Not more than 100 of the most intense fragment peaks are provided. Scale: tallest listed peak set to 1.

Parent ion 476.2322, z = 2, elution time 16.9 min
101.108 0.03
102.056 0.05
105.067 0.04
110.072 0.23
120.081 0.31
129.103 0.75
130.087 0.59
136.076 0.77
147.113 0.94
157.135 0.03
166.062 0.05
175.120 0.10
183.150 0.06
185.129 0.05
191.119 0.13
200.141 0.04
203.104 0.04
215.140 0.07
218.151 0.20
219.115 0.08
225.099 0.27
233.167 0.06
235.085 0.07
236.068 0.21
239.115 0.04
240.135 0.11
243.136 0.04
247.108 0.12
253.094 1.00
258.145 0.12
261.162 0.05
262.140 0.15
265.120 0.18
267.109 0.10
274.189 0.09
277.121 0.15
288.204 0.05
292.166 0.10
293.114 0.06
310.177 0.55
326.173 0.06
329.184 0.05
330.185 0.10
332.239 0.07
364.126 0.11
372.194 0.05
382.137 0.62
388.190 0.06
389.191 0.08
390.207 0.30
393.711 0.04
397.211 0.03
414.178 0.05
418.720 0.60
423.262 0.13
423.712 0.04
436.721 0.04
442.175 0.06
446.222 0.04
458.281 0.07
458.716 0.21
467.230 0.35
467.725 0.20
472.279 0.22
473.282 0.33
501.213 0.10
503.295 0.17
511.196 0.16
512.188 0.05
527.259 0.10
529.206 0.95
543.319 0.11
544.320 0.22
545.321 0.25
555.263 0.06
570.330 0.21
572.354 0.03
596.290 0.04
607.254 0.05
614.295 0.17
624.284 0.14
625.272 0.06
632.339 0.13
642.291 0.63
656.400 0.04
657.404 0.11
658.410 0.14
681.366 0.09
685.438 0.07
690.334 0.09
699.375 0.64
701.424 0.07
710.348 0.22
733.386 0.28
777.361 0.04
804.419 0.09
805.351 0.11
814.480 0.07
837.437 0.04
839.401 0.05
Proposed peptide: DHEFLYK
Confidence in the match: good
Modifications: none
Bonds covered: 6 of 6
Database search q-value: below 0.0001
Protein: Aldehyde:ferredoxin oxidoreductase, tungsten-containing, putative (DVU_0687, Q72E91)
Location: 315-321
Order not shown by the fragments: none
Explained peaks:
101.11  immonium K
102.06  immonium E
110.07  immonium H
120.08  immonium F
129.10  y1-H2O
130.09  y1-NH3
136.08  immonium Y
147.11  y1
225.10  a2
233.17  int FL-CO
235.09  b2-H2O
239.12  int HE-CO
253.09  b2
261.16  int FL
267.11  int HE
277.12  int EF
292.17  y2-H2O
310.18  y2
364.13  b3-H2O
372.19  int EFL-H2O
382.14  b3
390.21  int EFL
414.18  int HEF
418.72  y6++
423.26  y3
467.23  parent-H2O++
467.73  parent-NH3++
501.21  a4
511.20  b4-H2O
527.26  int HEFL
529.21  b4
570.33  y4
614.30  a5
624.28  b5-H2O
642.29  b5
681.37  y5-H2O
699.38  y5
777.36  a6
805.35  b6
Likely co-fragmented peptide: FATELSAGR, 2+, precursor 476.25. Ions: y1 175.12, b2 219.12, y5 503.30, y6 632.34, y7 733.39, y8 804.42

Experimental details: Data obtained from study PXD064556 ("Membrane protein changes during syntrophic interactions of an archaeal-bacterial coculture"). The study's record names Nitratidesulfovibrio vulgaris str. Hildenborough and Methanococcus maripaludis S2. Sample details: material: whole cells; medium: CCMA medium, anaerobic, 37 °C; time: stationary phase. enzyme=trypsin. Acquisition: HCD on Orbitrap Exploris 480.